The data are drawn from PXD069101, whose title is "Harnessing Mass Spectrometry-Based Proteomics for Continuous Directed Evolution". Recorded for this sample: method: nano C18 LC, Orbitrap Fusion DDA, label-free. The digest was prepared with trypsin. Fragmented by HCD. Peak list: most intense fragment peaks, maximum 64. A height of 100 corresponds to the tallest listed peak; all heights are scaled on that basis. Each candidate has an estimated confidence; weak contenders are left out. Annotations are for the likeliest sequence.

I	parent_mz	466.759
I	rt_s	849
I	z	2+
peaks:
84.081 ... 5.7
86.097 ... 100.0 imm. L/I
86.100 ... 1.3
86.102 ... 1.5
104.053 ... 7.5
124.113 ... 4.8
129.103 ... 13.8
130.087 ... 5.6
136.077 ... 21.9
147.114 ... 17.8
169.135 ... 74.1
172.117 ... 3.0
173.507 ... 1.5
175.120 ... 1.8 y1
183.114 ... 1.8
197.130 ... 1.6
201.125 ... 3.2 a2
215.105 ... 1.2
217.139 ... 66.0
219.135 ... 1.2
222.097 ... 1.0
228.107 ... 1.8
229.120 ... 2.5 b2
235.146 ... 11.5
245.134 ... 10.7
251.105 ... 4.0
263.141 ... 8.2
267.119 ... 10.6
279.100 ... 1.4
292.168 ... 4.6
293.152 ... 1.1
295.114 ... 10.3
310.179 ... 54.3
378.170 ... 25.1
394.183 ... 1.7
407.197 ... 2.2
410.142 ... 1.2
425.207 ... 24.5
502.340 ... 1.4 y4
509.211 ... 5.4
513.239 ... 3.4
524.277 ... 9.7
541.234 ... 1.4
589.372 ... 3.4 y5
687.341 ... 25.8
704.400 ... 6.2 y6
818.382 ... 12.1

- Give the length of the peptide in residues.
  Its length is 8 residues.

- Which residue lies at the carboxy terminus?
  R, that is, arginine.

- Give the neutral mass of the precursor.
  931.503 Da, obtained as 2 × (m/z − 1.00728).

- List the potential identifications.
  LDDSTLLR
Certainty: 99%
Alternatives: none found

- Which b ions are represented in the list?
  b2.

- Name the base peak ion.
  The ion imm. L/I gives the peak at m/z 86.097; it corresponds to the immonium ion of leucine or isoleucine.

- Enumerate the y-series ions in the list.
  y1, y4, y5 and y6.

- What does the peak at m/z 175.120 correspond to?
  Peak at m/z 175.120, assigned y1: the last residue (R), charge 1+.